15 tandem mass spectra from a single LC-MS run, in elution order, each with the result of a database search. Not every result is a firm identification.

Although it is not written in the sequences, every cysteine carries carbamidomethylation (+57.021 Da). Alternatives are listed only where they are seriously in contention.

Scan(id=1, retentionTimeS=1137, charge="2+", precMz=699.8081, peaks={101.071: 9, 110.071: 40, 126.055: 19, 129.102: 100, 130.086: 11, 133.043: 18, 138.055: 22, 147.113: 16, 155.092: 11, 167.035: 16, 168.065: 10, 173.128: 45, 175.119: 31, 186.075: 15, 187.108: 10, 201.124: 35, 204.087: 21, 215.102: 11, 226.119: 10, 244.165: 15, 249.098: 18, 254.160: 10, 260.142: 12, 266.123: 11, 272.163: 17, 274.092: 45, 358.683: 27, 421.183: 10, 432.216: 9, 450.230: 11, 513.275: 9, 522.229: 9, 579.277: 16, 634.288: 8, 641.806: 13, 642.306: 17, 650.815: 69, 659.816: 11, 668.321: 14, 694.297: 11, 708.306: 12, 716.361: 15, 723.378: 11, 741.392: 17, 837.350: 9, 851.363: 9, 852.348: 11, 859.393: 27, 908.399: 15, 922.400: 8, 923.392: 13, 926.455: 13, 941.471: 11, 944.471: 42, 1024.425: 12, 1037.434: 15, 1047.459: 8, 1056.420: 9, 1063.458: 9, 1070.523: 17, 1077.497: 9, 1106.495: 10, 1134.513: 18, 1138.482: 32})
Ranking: {"TVAATNM(ox)N(deam)ETSSR": 0.70, "MKTEAESNSNMR picked at isotope +1": 0.10, "another sequence or form": 0.20}
More than one peptide fits the precursor and some of the fragments.
Neutral mass: 1397.602 Da
Labelled peaks (best match):
- 173.128: a2
- 201.124: b2
- 175.119: y1
- 272.163: b3
- 579.277: y5
- 244.165: a3
- 694.297: y6
- 450.230: y4
- 1063.458: y10-CH4SO
- 432.216: y4-H2O
- 1056.420: y9

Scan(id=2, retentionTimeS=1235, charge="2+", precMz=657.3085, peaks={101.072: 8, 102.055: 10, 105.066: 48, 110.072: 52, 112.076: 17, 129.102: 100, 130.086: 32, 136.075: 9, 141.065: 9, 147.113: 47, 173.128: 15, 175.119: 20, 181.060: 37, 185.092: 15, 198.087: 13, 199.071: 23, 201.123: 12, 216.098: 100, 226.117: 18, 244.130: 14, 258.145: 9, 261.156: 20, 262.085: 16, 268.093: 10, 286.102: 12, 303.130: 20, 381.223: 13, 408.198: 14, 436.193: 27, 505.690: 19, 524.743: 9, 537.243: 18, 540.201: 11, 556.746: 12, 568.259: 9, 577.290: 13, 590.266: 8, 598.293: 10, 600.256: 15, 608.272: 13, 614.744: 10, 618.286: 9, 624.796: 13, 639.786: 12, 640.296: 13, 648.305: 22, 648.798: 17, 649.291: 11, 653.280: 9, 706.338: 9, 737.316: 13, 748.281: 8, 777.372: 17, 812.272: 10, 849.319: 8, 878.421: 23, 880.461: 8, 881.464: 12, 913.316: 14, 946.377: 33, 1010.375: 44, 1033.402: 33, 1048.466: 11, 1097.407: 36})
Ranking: {"(fo)-VGNHTAEGTGTNK": 0.85, "another sequence or form": 0.15}
Precursor error: +1.3 ppm; Bonds covered: 7 of 12; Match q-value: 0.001; Protein's organism: Homo sapiens; Neutral mass: 1312.602 Da; Residues whose order the peaks leave open: V1-G2, N3-H4, G8-T11
Labelled peaks:
- 216.098: internal GTG
- 129.102: y1-H2O
- 110.072: imm. H
- 147.113: y1
- 130.086: y1-NH3
- 436.193: b4
- 878.421: y9
- 648.305: parent-H2O²⁺
- 261.156: y2
- 537.243: b5
- 648.798: parent-NH3²⁺
- 777.372: y8
- 185.092: b2
- 408.198: a4
- 244.130: y2-NH3
- 737.316: b7
- 198.087: internal GTG-H2O
- 608.272: b6
- 577.290: y6
- 556.746: y11-NH3²⁺
- 102.055: imm. E
- 706.338: y7
- 590.266: b6-H2O

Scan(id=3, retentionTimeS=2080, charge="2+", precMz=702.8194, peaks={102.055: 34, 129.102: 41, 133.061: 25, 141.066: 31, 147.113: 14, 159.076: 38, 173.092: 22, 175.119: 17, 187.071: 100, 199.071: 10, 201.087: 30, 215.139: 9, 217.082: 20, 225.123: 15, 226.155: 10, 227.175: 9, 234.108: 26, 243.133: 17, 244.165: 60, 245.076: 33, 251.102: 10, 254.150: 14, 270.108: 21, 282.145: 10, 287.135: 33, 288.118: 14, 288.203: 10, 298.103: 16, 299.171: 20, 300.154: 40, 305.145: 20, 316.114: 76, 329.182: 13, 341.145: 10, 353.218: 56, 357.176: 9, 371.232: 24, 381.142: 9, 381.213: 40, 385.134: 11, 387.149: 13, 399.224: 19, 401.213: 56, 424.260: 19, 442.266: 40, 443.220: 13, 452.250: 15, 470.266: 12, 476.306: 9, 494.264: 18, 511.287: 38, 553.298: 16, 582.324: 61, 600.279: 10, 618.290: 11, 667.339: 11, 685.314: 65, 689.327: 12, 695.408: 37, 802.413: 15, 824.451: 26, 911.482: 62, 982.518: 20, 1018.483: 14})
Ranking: {"ADEASELACP(ox)TPK": 0.60, "another sequence or form": 0.40}
Neutral mass: 1403.624 Da
Labelled peaks:
- 187.071: b2
- 316.114: b3
- 244.165: y2
- 129.102: y1-H2O
- 159.076: a2
- 102.055: imm. E
- 298.103: b3-H2O
- 802.413: y7
- 147.113: y1
- 288.118: a3
- 1018.483: y9
- 387.149: b4
- 689.327: y6
- 618.290: y5
- 600.279: y5-H2O
- 226.155: y2-H2O

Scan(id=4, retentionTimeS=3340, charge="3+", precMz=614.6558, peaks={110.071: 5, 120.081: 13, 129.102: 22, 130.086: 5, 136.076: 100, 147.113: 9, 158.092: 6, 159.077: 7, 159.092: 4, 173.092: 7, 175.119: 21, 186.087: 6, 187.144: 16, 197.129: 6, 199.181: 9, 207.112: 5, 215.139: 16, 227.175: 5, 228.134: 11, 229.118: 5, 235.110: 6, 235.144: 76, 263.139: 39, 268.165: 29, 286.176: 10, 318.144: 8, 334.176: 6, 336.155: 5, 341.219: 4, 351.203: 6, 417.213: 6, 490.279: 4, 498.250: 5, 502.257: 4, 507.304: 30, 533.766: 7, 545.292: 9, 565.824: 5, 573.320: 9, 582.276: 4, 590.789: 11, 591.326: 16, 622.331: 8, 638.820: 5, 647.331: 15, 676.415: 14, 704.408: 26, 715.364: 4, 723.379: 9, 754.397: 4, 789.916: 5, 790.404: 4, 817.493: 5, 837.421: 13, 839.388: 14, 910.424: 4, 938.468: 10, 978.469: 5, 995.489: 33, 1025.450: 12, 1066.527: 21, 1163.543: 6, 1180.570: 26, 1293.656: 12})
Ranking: not identified
Neutral mass: 1840.946 Da

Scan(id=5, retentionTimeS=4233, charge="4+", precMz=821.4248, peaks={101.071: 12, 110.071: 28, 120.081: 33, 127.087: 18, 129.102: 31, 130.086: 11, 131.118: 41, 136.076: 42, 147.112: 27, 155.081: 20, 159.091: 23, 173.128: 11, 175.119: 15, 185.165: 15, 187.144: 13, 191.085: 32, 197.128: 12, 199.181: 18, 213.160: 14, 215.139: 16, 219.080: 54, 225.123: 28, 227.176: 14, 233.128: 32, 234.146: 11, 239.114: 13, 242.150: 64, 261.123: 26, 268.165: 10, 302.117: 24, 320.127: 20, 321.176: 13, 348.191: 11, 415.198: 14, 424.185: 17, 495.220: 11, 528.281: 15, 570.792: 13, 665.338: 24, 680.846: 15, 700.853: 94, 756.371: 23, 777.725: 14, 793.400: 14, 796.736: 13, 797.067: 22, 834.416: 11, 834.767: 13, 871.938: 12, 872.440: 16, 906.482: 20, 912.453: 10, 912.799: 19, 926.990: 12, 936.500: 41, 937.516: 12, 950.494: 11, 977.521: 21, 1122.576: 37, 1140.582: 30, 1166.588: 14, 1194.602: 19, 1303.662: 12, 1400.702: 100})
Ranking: {"M(ox)ATLLAYLGPPEHKPVADTHWSSLNLTSSK picked at isotope +2": 0.90}
Bonds covered: 12 of 29; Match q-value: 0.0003; Protein's organism: Homo sapiens; Neutral mass: 3281.670 Da (M+2 peak); Residues whose order the peaks leave open: M1-A2, A6-L8, P10-K14, P15-D18, T19-H20, S22-T27
Labelled peaks:
- 219.080: b2
- 136.076: imm. Y
- 936.500: y9
- 1122.576: y10
- 191.085: a2
- 129.102: y1-H2O
- 110.071: imm. H
- 147.112: y1
- 302.117: b3-H2O
- 159.091: imm. W
- 797.067: y22³⁺ isotope
- 320.127: b3
- 155.081: b2-CH4SO
- 1194.602: y22²⁺
- 872.440: y16²⁺ isotope
- 680.846: y12²⁺
- 528.281: b5-H2O
- 415.198: b4-H2O
- 777.725: y21³⁺
- 321.176: y3
- 796.736: y22³⁺
- 926.990: y17-H2O²⁺
- 871.938: y16²⁺
- 950.494: b9
- 234.146: y2
- 348.191: internal LAY
- 130.086: y1-NH3
- 912.453: y25³⁺
- 268.165: internal LGP

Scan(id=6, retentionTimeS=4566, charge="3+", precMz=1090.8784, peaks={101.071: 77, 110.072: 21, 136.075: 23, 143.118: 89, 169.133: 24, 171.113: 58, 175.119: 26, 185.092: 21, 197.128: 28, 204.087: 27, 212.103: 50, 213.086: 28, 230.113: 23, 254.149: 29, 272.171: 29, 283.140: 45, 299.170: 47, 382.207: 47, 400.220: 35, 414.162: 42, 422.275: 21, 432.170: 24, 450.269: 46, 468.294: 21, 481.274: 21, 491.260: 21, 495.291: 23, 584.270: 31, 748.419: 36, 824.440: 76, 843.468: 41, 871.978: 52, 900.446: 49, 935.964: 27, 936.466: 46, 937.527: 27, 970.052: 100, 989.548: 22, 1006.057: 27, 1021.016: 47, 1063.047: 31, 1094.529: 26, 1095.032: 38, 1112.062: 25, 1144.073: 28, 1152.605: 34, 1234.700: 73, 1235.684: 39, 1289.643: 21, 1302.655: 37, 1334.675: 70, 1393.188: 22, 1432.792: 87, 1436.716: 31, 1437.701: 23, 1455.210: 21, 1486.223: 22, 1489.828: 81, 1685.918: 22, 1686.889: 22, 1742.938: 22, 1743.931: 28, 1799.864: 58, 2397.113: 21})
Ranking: {"GIQTSDPNAVVM(ox)GLAPEHFHYQILNQAFR picked at isotope +1": 0.99}
Bonds covered: 14 of 28; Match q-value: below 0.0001; Protein's organism: Homo sapiens; Neutral mass: 3269.613 Da (M+1 peak); Residues whose order the peaks leave open: G1-I2, S5-D6, P7-V10, G13-L14, P16-H18, F19-H20, Q22-I23, L24-F28
Labelled peaks:
- 143.118: a2
- 101.071: imm. Q
- 1334.675: y23²⁺
- 1799.864: y14
- 171.113: b2
- 900.446: y14²⁺
- 1021.016: y17²⁺
- 299.170: b3
- 382.207: b4-H2O
- 936.466: y15²⁺ isotope
- 283.140: internal PNA
- 414.162: internal SDPN
- 1095.032: y18²⁺ isotope
- 748.419: y6
- 400.220: b4
- 1152.605: y9
- 1436.716: y11
- 584.270: b6-H2O
- 1144.073: y19²⁺
- 935.964: y15²⁺
- 175.119: y1
- 1094.529: y18²⁺
- 432.170: internal QTSD
- 136.075: imm. Y
- 1486.223: y26²⁺
- 989.548: y8
- 481.274: internal PNAVV
- 110.072: imm. H

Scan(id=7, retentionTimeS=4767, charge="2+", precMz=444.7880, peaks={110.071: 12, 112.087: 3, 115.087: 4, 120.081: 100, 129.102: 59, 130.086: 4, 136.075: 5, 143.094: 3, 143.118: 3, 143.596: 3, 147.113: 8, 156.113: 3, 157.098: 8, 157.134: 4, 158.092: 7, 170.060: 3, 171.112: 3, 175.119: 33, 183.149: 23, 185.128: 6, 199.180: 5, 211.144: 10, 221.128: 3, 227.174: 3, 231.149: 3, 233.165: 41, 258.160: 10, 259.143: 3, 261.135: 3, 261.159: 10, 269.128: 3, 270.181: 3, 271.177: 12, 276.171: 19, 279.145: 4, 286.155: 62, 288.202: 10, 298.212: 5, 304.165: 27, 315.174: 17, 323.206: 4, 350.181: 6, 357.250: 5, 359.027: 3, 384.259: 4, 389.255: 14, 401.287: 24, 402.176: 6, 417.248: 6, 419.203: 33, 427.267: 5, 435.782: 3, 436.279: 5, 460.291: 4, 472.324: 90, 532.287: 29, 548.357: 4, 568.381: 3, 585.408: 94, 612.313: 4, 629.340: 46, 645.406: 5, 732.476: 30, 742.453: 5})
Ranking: {"(fo)-KFLALLR": 0.65, "K(fo)FLALLR": 0.20}
Positional isomers that this scan does not fully resolve.
Protein's organism: Homo sapiens; Neutral mass: 887.561 Da
Labelled peaks (best match):
- 120.081: imm. F
- 585.408: y5
- 472.324: y4
- 286.155: b2-H2O
- 129.102: a1
- 233.165: internal FL-CO
- 175.119: y1
- 732.476: y6
- 304.165: b2
- 401.287: y3
- 276.171: a2
- 389.255: a3
- 271.177: y2-NH3
- 261.159: internal FL
- 288.202: y2
- 157.098: b1
- 158.092: y1-NH3
- 185.128: internal LA
- 417.248: b3
- 199.180: internal LL-CO
- 298.212: internal LAL
- 384.259: y3-NH3
- 157.134: internal LA-CO
- 435.782: parent-H2O²⁺
- 112.087: imm. R-NH3
- 568.381: y5-NH3
- 227.174: internal LL

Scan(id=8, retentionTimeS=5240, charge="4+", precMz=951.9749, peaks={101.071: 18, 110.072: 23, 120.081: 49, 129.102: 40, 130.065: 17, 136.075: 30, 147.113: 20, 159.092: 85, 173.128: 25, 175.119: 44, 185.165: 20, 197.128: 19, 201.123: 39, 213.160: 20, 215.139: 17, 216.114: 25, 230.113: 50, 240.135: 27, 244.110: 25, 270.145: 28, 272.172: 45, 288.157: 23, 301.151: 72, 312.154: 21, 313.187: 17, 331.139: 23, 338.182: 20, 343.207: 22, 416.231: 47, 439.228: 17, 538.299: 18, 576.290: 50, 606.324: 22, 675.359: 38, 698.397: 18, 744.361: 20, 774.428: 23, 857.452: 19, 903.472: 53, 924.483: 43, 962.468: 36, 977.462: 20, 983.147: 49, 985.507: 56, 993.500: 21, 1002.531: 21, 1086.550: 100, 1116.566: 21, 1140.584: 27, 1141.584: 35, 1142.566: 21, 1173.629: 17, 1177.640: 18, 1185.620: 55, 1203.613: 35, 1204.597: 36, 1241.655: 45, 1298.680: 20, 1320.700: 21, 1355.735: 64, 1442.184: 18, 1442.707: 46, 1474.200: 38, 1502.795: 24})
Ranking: {"ISGWTQALPDMVVSHLFGKEEM(ox)QSNVEVVHTYR picked at isotope +1": 0.50, "ISGWTQALPDM(ox)VVSHLFGKEEMQSNVEVVHTYR picked at isotope +1": 0.35}
Positional isomers that this scan does not fully resolve.
Protein's organism: Homo sapiens; Neutral mass: 3803.870 Da (M+1 peak)
Labelled peaks (best match):
- 159.092: imm. W
- 301.151: internal TQA
- 985.507: y8-NH3
- 1185.620: y10-H2O
- 903.472: y7
- 230.113: internal TQ
- 576.290: y4
- 120.081: imm. F
- 983.147: y25³⁺
- 1442.707: b26-NH3²⁺
- 175.119: y1
- 201.123: b2
- 675.359: y5
- 1474.200: y25²⁺
- 1203.613: y10
- 136.075: imm. Y
- 240.135: b3-H2O
- 216.114: internal GW-CO
- 244.110: internal GW
- 173.128: a2
- 774.428: y6
- 110.072: imm. H
- 331.139: internal SGW
- 1116.566: y9
- 1002.531: y8
- 744.361: b7
- 338.182: y2
- 857.452: b8
- 1442.184: b26-H2O²⁺
- 101.071: imm. Q
- 313.187: internal QAL
- 439.228: y3

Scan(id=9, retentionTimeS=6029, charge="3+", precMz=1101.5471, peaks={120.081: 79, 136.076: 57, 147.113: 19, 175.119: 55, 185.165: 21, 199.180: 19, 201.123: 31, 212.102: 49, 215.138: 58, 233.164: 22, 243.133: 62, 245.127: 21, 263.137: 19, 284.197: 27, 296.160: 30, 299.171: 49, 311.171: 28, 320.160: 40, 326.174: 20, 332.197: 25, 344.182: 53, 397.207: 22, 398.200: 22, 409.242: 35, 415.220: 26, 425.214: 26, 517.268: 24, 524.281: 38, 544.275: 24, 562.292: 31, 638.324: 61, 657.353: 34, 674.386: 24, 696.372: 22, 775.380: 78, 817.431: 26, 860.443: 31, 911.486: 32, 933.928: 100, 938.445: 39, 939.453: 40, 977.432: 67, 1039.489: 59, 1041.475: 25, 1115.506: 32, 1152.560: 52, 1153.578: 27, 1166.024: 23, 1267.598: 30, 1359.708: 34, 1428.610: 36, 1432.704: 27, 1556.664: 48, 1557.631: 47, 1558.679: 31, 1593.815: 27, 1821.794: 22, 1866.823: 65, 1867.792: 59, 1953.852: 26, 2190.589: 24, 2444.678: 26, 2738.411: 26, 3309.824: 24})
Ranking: {"IETAFLNALVYLSPNVECDLTYHNVYSR picked at isotope +1": 0.99}
Bonds covered: 18 of 27; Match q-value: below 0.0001; Protein's organism: Homo sapiens; Neutral mass: 3301.619 Da (M+1 peak); Residues whose order the peaks leave open: I1-E2, L6-A8, L9-V10, Y11-L12, P14-V16, E17-C18, Y26-S27
Labelled peaks:
- 933.928: y15²⁺
- 120.081: imm. F
- 775.380: y6
- 977.432: y16²⁺
- 1866.823: y15
- 243.133: b2
- 638.324: y5
- 1039.489: y8
- 215.138: a2
- 136.076: imm. Y
- 175.119: y1
- 344.182: b3
- 1152.560: y9
- 299.171: internal LNA
- 212.102: internal PN
- 1556.664: y12
- 939.453: y7 isotope
- 320.160: internal TAF
- 938.445: y7
- 524.281: y4
- 657.353: b6-H2O
- 1115.506: y18²⁺
- 860.443: b8
- 562.292: b5
- 201.123: internal LS
- 1267.598: y10
- 311.171: internal PNV
- 284.197: internal ALV
- 1953.852: y16
- 415.220: b4
- 425.214: y3
- 332.197: internal AFL
- 544.275: b5-H2O
- 397.207: b4-H2O
- 398.200: internal SPNV
- 245.127: y2-NH3
- 326.174: b3-H2O
- 263.137: internal VY

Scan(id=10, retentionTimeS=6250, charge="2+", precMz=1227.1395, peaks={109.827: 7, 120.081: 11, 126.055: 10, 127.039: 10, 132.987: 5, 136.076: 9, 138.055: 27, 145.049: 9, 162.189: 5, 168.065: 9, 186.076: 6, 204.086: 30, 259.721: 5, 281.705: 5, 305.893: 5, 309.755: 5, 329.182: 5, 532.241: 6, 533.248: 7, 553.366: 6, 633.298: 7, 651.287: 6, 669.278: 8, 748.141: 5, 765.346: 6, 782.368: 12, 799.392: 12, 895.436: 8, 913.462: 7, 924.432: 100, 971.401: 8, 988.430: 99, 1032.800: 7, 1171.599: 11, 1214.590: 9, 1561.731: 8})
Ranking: {"ADTNLGNILLNVLIPPNM(ox)PCTR picked at isotope +1": 0.55, "another sequence or form": 0.45}
Neutral mass: 2452.264 Da (M+1 peak)
Labelled peaks:
- 924.432: y8-CH4SO
- 988.430: y8
- 782.368: b8-NH3
- 799.392: b8
- 1214.590: y10
- 895.436: b9-NH3
- 971.401: y8-NH3
- 669.278: b7-NH3
- 533.248: y4
- 329.182: internal TNL

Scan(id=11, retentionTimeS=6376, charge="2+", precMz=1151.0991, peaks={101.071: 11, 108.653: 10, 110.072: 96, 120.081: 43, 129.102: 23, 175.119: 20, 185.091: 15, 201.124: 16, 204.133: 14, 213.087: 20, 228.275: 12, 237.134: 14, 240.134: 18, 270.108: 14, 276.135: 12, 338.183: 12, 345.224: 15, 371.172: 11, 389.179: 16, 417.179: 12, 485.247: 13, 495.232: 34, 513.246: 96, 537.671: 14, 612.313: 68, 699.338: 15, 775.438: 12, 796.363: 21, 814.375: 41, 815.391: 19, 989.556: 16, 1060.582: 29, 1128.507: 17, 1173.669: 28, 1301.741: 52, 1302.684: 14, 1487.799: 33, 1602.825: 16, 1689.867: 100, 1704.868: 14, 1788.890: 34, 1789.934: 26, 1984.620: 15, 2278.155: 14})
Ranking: {"(fo)-FVTHVSDWGALATISTLEAVR": 0.80, "another sequence or form": 0.20}
Neutral mass: 2300.184 Da
Labelled peaks:
- 1689.867: y16
- 110.072: imm. H
- 513.246: b4
- 612.313: b5
- 1301.741: y13
- 120.081: imm. F
- 814.375: b7
- 495.232: b4-H2O
- 1487.799: y14
- 1060.582: y10
- 1173.669: y11
- 796.363: b7-H2O
- 175.119: y1
- 1128.507: b10
- 989.556: y9
- 1602.825: y15
- 201.124: internal VT
- 699.338: b6
- 345.224: y3
- 237.134: internal HV
- 485.247: a4
- 775.438: y7
- 338.183: internal VTH

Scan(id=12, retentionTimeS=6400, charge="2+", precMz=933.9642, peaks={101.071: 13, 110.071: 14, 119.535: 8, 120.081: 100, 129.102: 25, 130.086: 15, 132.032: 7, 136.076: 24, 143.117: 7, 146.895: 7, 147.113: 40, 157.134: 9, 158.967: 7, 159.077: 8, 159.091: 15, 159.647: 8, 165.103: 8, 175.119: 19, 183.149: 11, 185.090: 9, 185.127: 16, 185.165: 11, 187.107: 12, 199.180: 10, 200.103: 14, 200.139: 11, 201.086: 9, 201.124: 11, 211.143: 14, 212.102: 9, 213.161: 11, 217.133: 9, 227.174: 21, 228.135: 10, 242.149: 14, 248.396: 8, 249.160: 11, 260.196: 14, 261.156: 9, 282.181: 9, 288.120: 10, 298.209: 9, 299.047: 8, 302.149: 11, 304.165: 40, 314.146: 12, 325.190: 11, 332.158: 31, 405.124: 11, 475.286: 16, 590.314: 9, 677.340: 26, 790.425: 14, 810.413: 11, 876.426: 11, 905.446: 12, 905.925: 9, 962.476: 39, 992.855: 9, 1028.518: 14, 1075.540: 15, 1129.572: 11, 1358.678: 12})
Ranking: {"W(diox)LLAEM(ox)LGDLSDSQLK": 0.85, "another sequence or form": 0.15}
Precursor error: +3.1 ppm; Bonds covered: 9 of 15; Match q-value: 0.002; Protein's organism: Homo sapiens; Neutral mass: 1865.914 Da; Residues whose order the peaks leave open: W1-L2, L3-L7, S13-Q14
Labelled peaks:
- 304.165: a2
- 147.113: y1
- 962.476: b8
- 332.158: b2
- 677.340: y6
- 129.102: y1-H2O
- 475.286: y4
- 159.091: imm. W
- 130.086: y1-NH3
- 790.425: y7
- 260.196: y2
- 101.071: imm. Q
- 905.446: b7
- 1358.678: y13-CH4SO
- 314.146: b2-H2O
- 590.314: y5
- 298.209: internal LLA

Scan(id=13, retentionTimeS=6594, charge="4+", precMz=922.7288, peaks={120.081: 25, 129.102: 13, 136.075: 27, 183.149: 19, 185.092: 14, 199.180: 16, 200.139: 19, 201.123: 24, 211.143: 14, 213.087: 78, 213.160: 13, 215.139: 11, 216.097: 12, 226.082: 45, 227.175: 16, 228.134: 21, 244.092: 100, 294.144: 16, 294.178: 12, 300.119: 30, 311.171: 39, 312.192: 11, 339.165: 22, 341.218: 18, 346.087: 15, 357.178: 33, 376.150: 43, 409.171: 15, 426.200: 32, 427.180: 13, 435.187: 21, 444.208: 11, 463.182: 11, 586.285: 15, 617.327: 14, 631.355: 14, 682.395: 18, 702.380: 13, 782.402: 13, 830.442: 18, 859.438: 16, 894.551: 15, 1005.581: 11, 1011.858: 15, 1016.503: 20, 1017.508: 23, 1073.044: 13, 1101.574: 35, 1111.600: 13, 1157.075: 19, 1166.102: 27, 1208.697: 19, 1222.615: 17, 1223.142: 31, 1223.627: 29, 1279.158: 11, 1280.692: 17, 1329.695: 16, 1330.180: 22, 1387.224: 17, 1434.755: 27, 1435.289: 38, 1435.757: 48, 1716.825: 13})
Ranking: {"ENISPDYPLTLLEGLTTISHFCLLEQANQNKK picked at isotope +1": 0.90}
Bonds covered: 15 of 31; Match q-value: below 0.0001; Protein's organism: Homo sapiens; Neutral mass: 3686.886 Da (M+1 peak); Residues whose order the peaks leave open: E1-N2, P5-Y7, P8-L9, T16-I18, S19-E25, N28-K32
Labelled peaks:
- 244.092: b2
- 226.082: b2-H2O
- 376.150: internal PDY
- 1101.574: y19²⁺
- 357.178: b3
- 426.200: b4-H2O
- 300.119: internal SPD
- 136.075: imm. Y
- 1166.102: y20²⁺
- 1434.755: y25²⁺
- 120.081: imm. F
- 339.165: b3-H2O
- 1016.503: y17²⁺
- 1157.075: y20-H2O²⁺
- 830.442: y7
- 1222.615: y21²⁺
- 1329.695: y23²⁺
- 586.285: internal PDYPL
- 631.355: y5
- 1716.825: y14
- 129.102: y1-H2O
- 1073.044: y18²⁺
- 702.380: y6
- 427.180: b4-NH3
- 294.178: internal PLT-H2O
- 216.097: a2
- 1279.158: y22²⁺
- 444.208: b4
- 463.182: internal SPDY
- 312.192: internal PLT

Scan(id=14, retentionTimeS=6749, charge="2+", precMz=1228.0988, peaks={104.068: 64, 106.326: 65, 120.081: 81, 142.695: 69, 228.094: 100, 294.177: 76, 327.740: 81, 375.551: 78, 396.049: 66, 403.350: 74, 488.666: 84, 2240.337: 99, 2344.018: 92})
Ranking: unknown
Neutral mass: 2454.183 Da

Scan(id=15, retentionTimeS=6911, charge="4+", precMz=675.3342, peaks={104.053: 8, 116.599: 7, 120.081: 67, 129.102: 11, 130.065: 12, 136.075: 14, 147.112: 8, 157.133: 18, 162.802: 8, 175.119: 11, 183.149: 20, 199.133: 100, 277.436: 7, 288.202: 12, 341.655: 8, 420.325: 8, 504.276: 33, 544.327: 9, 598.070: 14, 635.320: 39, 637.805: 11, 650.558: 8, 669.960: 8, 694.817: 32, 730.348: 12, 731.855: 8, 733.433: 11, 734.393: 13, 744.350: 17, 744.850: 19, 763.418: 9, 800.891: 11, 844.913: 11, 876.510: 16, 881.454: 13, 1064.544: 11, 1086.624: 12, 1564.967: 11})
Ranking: {"DSGDLVHHWVQNVLSEFVMSEIR picked at isotope +1": 0.90}
Bonds covered: 10 of 22; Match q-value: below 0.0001; Protein's organism: Homo sapiens; Neutral mass: 2697.308 Da (M+1 peak); Residues whose order the peaks leave open: D1-Q11, S15-E16, S20-E21
Labelled peaks:
- 120.081: imm. F
- 635.320: y5
- 504.276: y4
- 694.817: b12²⁺
- 744.850: b13²⁺ isotope
- 744.350: b13²⁺
- 881.454: y7
- 734.393: y6
- 288.202: y2
- 637.805: b11²⁺
- 800.891: b14²⁺
- 175.119: y1
- 104.053: imm. M

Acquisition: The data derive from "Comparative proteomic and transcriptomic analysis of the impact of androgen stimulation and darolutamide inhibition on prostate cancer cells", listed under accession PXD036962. Species: Homo sapiens. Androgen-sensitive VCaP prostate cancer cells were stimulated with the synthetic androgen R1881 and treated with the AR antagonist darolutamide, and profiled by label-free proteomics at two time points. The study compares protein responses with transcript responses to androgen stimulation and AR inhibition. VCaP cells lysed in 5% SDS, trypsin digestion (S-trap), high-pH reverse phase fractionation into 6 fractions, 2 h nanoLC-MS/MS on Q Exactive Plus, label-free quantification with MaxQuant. Conditions of this sample: strain: VCaP; material: prostate cancer cell line. Protease for the digest: trypsin. Setup: Q Exactive Plus, HCD.